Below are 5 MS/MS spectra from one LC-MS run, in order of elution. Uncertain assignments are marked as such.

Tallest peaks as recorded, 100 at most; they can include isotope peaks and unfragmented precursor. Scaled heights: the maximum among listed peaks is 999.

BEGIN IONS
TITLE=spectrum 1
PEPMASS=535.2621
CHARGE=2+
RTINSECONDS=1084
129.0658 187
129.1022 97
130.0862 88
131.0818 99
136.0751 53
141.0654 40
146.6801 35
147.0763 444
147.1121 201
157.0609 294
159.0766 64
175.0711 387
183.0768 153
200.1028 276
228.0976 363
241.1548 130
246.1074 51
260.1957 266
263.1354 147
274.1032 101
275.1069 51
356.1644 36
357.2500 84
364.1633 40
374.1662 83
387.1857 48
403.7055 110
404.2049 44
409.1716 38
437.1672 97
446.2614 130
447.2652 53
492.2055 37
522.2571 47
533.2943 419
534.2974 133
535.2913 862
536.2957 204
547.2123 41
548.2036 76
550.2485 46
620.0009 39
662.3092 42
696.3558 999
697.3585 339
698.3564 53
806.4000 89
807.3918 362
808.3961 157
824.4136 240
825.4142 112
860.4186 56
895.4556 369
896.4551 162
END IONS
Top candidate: SSAQYSGEIK
Probability: 99%
Ion assignments:
- 129.1022: y(1)-H2O
- 130.0862: y(1)-NH3
- 131.0818: internal SA-CO
- 136.0751: immonium Y
- 141.0654: internal SA-H2O
- 147.0763: a(2)
- 147.1121: y(1)
- 157.0609: b(2)-H2O
- 159.0766: internal SA
- 175.0711: b(2)
- 200.1028: internal AQ
- 228.0976: b(3)-H2O
- 246.1074: b(3)
- 260.1957: y(2)
- 274.1032: internal SGE
- 374.1662: b(4)
- 387.1857: internal SGEI
- 403.7055: y(7)-H2O^2
- 404.2049: y(7)-H2O^2 13C
- 437.1672: internal YSGE
- 446.2614: y(4)
- 447.2652: y(4) 13C
- 533.2943: y(5)
- 534.2974: y(5) 13C
- 696.3558: y(6)
- 697.3585: y(6) 13C
- 698.3564: y(6) 13C2
- 806.4000: y(7)-H2O
- 807.3918: y(7)-NH3
- 808.3961: y(7)-NH3 13C
- 824.4136: y(7)
- 825.4142: y(7) 13C
- 895.4556: y(8)
- 896.4551: y(8) 13C

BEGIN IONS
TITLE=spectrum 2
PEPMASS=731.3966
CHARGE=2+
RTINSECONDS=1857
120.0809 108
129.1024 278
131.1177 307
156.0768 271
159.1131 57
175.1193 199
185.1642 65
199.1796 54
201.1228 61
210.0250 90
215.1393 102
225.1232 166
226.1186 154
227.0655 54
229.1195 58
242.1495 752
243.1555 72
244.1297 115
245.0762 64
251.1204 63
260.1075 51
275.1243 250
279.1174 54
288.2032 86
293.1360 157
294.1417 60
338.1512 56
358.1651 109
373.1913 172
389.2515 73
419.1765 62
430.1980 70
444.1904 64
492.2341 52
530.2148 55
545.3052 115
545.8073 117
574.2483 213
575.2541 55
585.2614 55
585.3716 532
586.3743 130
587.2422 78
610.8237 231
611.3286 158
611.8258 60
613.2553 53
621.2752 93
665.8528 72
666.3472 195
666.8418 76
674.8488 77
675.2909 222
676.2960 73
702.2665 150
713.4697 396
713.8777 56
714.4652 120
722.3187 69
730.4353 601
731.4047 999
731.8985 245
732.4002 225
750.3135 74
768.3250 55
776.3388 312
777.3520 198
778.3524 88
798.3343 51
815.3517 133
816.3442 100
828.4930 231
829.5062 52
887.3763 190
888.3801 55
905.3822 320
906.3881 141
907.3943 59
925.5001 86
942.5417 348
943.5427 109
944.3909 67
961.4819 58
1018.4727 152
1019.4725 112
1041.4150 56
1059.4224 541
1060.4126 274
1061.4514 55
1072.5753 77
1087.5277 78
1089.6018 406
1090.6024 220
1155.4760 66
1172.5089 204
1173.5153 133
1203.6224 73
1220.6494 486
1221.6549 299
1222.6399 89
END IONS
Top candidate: LQMFNDKPVTLR
Probability: 99%
Ion assignments:
- 120.0809: immonium F
- 175.1193: y(1)
- 225.1232: b(2)-NH3
- 242.1495: b(2)
- 243.1555: b(2) 13C
- 288.2032: y(2)
- 373.1913: b(3)
- 389.2515: y(3)
- 545.3052: y(9)^2
- 545.8073: y(9)^2 13C
- 585.3716: y(5)
- 586.3743: y(5) 13C
- 610.8237: y(10)^2
- 611.3286: y(10)^2 13C
- 611.8258: y(10)^2 13C2
- 665.8528: y(11)-H2O^2
- 666.3472: y(11)-NH3^2
- 674.8488: y(11)^2
- 713.4697: y(6)
- 828.4930: y(7)
- 925.5001: y(8)-NH3
- 942.5417: y(8)
- 943.5427: y(8) 13C
- 1072.5753: y(9)-NH3
- 1089.6018: y(9)
- 1090.6024: y(9) 13C
- 1203.6224: y(10)-NH3
- 1220.6494: y(10)
- 1221.6549: y(10) 13C

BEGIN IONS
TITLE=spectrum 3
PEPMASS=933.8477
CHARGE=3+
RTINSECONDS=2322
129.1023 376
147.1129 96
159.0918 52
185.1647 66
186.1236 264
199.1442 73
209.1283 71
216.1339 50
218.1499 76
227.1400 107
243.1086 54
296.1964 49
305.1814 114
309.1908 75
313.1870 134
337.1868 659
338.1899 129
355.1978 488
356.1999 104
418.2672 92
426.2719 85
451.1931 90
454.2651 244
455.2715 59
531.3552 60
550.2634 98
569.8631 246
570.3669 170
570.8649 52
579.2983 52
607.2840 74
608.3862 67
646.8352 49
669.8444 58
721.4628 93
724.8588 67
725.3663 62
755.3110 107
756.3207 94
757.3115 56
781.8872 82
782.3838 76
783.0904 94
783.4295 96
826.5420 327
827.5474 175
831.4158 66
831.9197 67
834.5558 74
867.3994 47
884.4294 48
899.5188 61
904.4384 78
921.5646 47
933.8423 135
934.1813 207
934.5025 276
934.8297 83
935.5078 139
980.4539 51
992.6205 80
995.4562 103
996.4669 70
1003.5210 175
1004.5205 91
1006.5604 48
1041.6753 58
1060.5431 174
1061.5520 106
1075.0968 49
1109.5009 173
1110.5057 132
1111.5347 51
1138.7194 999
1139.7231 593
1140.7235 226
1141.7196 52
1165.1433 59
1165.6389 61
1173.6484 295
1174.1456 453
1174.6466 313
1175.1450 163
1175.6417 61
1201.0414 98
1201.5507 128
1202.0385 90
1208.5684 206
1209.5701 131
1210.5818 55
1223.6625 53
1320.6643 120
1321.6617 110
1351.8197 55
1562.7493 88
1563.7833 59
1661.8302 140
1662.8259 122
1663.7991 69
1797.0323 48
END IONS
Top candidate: (+26)-ISQVPTHDVGPYQNVPSKPVVILSAK
Probability: 80%
Alternative assignments: anything else, probability 20%
Ion assignments:
- 129.1023: y(1)-H2O
- 147.1129: y(1)
- 199.1442: a(2)
- 209.1283: b(2)-H2O
- 216.1339: internal SK
- 218.1499: y(2)
- 227.1400: b(2)
- 243.1086: internal QN
- 296.1964: internal PVV
- 305.1814: y(3)
- 313.1870: internal PSK
- 337.1868: b(3)-H2O
- 338.1899: b(3)-H2O 13C
- 355.1978: b(3)
- 356.1999: b(3) 13C
- 418.2672: y(4)
- 426.2719: a(4)
- 451.1931: internal PTHD
- 454.2651: b(4)
- 455.2715: b(4) 13C
- 531.3552: y(5)
- 550.2634: internal PTHDV
- 569.8631: y(11)^2
- 570.3669: y(11)^2 13C
- 570.8649: y(11)^2 13C2
- 579.2983: b(11)^2
- 607.2840: internal PTHDVG
- 724.8588: b(13)^2
- 725.3663: b(13)^2 13C
- 781.8872: b(14)^2
- 782.3838: b(14)^2 13C
- 826.5420: y(8)
- 827.5474: y(8) 13C
- 831.4158: b(15)^2
- 831.9197: b(15)^2 13C
- 904.4384: b(8)
- 1003.5210: b(9)
- 1004.5205: b(9) 13C
- 1041.6753: y(10)
- 1060.5431: b(10)
- 1061.5520: b(10) 13C
- 1138.7194: y(11)
- 1139.7231: y(11) 13C
- 1140.7235: y(11) 13C2
- 1141.7196: y(11) 13C3
- 1165.1433: y(22)-NH3^2
- 1165.6389: y(22)-NH3^2 13C
- 1173.6484: y(22)^2
- 1174.1456: y(22)^2 13C
- 1174.6466: y(22)^2 13C2
- 1175.1450: y(22)^2 13C3
- 1320.6643: b(12)
- 1321.6617: b(12) 13C
- 1351.8197: y(13)
- 1562.7493: b(14)
- 1661.8302: b(15)
- 1662.8259: b(15) 13C
- 1797.0323: y(17)

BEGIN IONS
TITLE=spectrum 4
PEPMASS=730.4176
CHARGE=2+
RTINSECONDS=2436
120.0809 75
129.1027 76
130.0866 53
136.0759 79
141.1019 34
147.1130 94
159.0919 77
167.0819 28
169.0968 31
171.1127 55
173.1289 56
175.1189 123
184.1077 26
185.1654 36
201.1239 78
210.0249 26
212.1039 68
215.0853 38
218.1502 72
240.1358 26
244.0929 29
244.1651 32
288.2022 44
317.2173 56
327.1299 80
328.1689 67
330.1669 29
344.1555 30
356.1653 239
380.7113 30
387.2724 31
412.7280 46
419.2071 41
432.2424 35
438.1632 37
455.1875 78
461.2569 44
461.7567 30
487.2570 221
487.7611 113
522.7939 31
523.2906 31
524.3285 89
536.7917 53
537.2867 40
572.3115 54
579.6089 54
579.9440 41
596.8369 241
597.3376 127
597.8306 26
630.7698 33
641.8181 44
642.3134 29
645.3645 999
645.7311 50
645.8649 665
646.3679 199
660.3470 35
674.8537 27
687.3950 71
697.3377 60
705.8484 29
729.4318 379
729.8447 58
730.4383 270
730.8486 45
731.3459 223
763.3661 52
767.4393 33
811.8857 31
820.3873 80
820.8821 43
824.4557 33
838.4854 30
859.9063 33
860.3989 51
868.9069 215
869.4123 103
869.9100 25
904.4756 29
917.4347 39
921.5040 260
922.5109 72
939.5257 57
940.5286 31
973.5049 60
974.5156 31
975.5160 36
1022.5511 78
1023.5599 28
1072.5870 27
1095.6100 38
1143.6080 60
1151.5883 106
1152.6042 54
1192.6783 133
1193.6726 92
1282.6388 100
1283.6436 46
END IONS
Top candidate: VAPPGVTAHVVDVAK
Probability: 99%
Ion assignments:
- 129.1027: y(1)-H2O
- 130.0866: y(1)-NH3
- 147.1130: y(1)
- 171.1127: b(2)
- 201.1239: y(2)-NH3
- 218.1502: y(2)
- 317.2173: y(3)
- 432.2424: y(4)
- 461.2569: y(9)-H2O^2
- 461.7567: y(9)-H2O^2 13C
- 523.2906: internal PPGVTA
- 572.3115: b(12)^2
- 596.8369: y(12)^2
- 597.3376: y(12)^2 13C
- 645.3645: y(13)^2
- 645.8649: y(13)^2 13C
- 646.3679: y(13)^2 13C2
- 767.4393: y(7)
- 838.4854: y(8)
- 921.5040: y(9)-H2O
- 922.5109: y(9)-H2O 13C
- 939.5257: y(9)
- 940.5286: y(9) 13C
- 1095.6100: y(11)
- 1143.6080: b(12)
- 1192.6783: y(12)
- 1193.6726: y(12) 13C

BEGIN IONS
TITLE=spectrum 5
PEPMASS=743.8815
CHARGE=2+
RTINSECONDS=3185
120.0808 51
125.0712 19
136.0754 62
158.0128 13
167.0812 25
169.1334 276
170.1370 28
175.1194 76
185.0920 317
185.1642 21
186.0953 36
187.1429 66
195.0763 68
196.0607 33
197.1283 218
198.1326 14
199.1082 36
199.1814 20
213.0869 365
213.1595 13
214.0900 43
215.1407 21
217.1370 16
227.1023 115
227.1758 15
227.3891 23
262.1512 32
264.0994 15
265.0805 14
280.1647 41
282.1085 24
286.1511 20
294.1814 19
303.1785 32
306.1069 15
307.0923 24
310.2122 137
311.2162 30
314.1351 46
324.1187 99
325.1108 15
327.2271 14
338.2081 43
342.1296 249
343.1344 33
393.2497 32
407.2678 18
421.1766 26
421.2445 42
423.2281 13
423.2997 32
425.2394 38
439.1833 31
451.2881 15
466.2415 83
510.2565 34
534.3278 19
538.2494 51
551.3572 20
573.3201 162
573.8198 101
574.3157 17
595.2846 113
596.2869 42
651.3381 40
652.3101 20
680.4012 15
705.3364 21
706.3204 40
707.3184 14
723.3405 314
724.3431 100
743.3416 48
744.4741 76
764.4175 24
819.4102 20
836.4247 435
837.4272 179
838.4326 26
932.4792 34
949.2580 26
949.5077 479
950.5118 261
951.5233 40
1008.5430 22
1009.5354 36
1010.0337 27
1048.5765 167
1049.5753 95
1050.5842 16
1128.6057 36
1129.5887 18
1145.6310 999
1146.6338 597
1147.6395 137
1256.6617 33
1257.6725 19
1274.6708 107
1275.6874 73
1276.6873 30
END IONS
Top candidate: DPEPVLLQEYQR
Probability: 99%
Ion assignments:
- 136.0754: immonium Y
- 169.1334: internal PV-CO
- 170.1370: internal PV-CO 13C
- 175.1194: y(1)
- 185.0920: a(2)
- 185.1642: internal VL-CO
- 186.0953: a(2) 13C
- 195.0763: b(2)-H2O
- 197.1283: internal PV
- 198.1326: internal PV 13C
- 199.1082: internal PE-CO
- 199.1814: internal LL-CO
- 213.0869: b(2)
- 213.1595: internal VL
- 214.0900: b(2) 13C
- 227.1023: internal PE
- 227.1758: internal LL
- 286.1511: y(2)-NH3
- 303.1785: y(2)
- 310.2122: internal PVL
- 311.2162: internal PVL 13C
- 314.1351: a(3)
- 324.1187: b(3)-H2O
- 342.1296: b(3)
- 343.1344: b(3) 13C
- 421.1766: b(4)-H2O
- 423.2997: internal PVLL
- 439.1833: b(4)
- 466.2415: y(3)
- 510.2565: a(5)
- 538.2494: b(5)
- 551.3572: internal PVLLQ
- 573.3201: y(9)^2
- 573.8198: y(9)^2 13C
- 595.2846: y(4)
- 596.2869: y(4) 13C
- 651.3381: b(6)
- 680.4012: internal PVLLQE
- 705.3364: y(5)-H2O
- 706.3204: y(5)-NH3
- 707.3184: y(5)-NH3 13C
- 723.3405: y(5)
- 724.3431: y(5) 13C
- 764.4175: b(7)
- 836.4247: y(6)
- 837.4272: y(6) 13C
- 838.4326: y(6) 13C2
- 932.4792: y(7)-NH3
- 949.5077: y(7)
- 950.5118: y(7) 13C
- 951.5233: y(7) 13C2
- 1048.5765: y(8)
- 1049.5753: y(8) 13C
- 1050.5842: y(8) 13C2
- 1128.6057: y(9)-NH3
- 1145.6310: y(9)
- 1146.6338: y(9) 13C
- 1147.6395: y(9) 13C2
- 1256.6617: y(10)-H2O
- 1257.6725: y(10)-H2O 13C
- 1274.6708: y(10)

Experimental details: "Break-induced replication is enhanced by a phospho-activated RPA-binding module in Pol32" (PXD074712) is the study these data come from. Organisms in this study: Escherichia coli and Saccharomyces cerevisiae. Trx-Pol32 RBM kinase reactions were reduced with TCEP, alkylated with iodoacetamide, desalted, digested with trypsin, cleaned up on C18, with optional TiO2 phosphopeptide enrichment. nanoLC on PepMap Neo C18, Orbitrap Exploris 480 with FAIMS, DDA HCD. Conditions of this sample: material: recombinant Trx-Pol32 RBM (aa 248-264) fusion protein expressed in E. coli; treatment: in vitro kinase reaction with TAP-tagged Cdc7. Digestion of the proteins employed trypsin. The fragmentation method was HCD, and the measurements were made on Orbitrap Exploris 480.